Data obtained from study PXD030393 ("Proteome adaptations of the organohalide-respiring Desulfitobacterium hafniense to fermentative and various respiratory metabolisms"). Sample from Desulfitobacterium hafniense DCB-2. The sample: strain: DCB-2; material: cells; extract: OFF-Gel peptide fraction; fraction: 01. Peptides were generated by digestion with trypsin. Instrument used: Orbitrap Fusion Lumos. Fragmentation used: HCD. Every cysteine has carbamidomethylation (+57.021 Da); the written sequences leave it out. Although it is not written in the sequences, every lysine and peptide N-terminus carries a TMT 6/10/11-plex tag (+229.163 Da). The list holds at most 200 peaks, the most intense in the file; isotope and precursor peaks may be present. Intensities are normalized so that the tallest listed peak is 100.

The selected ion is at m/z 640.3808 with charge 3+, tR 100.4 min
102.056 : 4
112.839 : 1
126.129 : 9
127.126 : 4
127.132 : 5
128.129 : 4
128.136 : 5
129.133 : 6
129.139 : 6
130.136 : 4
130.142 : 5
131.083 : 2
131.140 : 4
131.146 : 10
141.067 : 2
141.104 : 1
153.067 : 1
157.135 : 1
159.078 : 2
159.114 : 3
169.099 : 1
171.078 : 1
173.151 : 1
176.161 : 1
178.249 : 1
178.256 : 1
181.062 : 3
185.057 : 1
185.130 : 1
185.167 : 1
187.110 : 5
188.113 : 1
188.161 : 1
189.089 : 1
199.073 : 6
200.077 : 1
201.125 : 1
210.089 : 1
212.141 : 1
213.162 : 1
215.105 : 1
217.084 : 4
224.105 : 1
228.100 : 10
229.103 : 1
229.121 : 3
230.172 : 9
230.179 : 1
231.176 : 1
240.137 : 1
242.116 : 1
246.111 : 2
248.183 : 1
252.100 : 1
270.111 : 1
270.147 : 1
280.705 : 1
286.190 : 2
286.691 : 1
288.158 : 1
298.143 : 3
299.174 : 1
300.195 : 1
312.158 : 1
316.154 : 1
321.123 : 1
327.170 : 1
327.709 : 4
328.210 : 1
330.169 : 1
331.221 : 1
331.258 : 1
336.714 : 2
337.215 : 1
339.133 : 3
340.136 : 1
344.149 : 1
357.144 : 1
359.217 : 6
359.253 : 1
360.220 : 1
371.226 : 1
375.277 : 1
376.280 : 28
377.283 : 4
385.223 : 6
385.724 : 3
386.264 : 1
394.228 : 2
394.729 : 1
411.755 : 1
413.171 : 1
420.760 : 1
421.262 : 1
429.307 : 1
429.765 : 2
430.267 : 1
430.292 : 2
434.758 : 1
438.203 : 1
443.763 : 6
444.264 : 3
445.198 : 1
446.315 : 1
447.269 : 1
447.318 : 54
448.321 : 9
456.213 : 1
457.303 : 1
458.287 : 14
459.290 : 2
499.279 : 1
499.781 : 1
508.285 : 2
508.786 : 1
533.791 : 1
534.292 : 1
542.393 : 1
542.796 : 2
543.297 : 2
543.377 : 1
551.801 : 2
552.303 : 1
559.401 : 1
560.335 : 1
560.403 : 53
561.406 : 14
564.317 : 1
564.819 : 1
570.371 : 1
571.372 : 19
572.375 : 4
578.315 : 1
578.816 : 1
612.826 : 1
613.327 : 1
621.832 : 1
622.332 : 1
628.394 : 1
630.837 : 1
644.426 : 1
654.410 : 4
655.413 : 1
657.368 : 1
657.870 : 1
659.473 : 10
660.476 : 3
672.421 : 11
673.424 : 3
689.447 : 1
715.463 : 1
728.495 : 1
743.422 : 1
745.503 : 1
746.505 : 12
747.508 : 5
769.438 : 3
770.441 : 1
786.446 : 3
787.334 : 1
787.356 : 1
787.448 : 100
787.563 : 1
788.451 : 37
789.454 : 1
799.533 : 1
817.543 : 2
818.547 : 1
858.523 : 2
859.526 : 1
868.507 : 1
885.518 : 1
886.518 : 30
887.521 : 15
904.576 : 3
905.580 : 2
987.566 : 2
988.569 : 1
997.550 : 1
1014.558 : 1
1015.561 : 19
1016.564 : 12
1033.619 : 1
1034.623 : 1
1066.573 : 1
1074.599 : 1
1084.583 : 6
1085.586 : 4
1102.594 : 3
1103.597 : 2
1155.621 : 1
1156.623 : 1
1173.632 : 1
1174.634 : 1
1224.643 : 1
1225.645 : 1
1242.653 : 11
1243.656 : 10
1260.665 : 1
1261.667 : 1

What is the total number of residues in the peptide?
Residues: 14.

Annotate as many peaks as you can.
  102.056 E immonium
  126.129 tag reporter
  127.126 tag reporter
  127.132 tag reporter
  128.129 tag reporter
  128.136 tag reporter
  129.133 tag reporter
  129.139 tag reporter
  130.136 tag reporter
  130.142 tag reporter
  131.083 int. SA-CO
  131.140 tag reporter
  131.146 tag reporter
  141.067 int. SA-H2O
  157.135 int. LA-CO
  159.078 int. SA
  159.114 int. SV-CO
  169.099 int. SV-H2O
  185.130 int. LA
  185.167 int. VL-CO
  187.110 int. SV
  188.113 int. SV isotope
  189.089 int. TD-CO
  199.073 int. TD-H2O
  200.077 int. TD-H2O isotope
  201.125 int. VE-CO
  213.162 int. VL
  215.105 int. DV
  217.084 int. TD
  228.100 int. SAS-H2O
  229.103 int. SAS-H2O isotope
  229.121 int. VE
  230.172 whole tag
  231.176 whole tag isotope
  246.111 int. SAS
  280.705 y3 2+
  298.143 int. TDV-H2O
  300.195 int. SVL
  312.158 int. LTD-H2O
  316.154 int. TDV
  330.169 int. LTD
  331.221 a1
  344.149 int. DVE
  359.217 b1
  359.253 y1-NH3
  360.220 b1 isotope
  376.280 y1
  377.283 y1 isotope
  429.307 y2-H2O
  430.292 a2
  445.198 int. TDVE
  447.318 y2
  448.321 y2 isotope
  458.287 b2
  459.290 b2 isotope
  542.393 y3-H2O
  543.377 a3
  560.403 y3
  561.406 y3 isotope
  571.372 b3
  572.375 b3 isotope
  644.426 a4
  654.410 b4-H2O
  655.413 b4-H2O isotope
  659.473 y4
  660.476 y4 isotope
  672.421 b4
  673.424 b4 isotope
  728.495 y5-H2O
  746.505 y5
  747.508 y5 isotope
  769.438 b5-H2O
  770.441 b5-H2O isotope
  787.448 b5
  788.451 b5 isotope
  789.454 b5 2nd isotope
  799.533 y6-H2O
  817.543 y6
  818.547 y6 isotope
  858.523 a6
  859.526 a6 isotope
  868.507 b6-H2O
  886.518 b6
  887.521 b6 isotope
  904.576 y7
  905.580 y7 isotope
  987.566 a7
  988.569 a7 isotope
  997.550 b7-H2O
  1015.561 b7
  1016.564 b7 isotope
  1033.619 y8
  1034.623 y8 isotope
  1074.599 a8
  1084.583 b8-H2O
  1085.586 b8-H2O isotope
  1102.594 b8
  1103.597 b8 isotope
  1155.621 b9-H2O
  1156.623 b9-H2O isotope
  1173.632 b9
  1174.634 b9 isotope
  1242.653 b10-H2O
  1243.656 b10-H2O isotope
  1260.665 b10
  1261.667 b10 isotope

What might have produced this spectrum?
EVLTDVESASVLAK (99%)

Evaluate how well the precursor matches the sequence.
The calculated m/z is 640.3749, so the error is +9.2 ppm.

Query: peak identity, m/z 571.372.
The signal at m/z 571.372 is annotated b3: the first 3 residues (EVL), charge 1+.

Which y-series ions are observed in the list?
y1, y2, y3, y4, y5, y6, y7 and y8.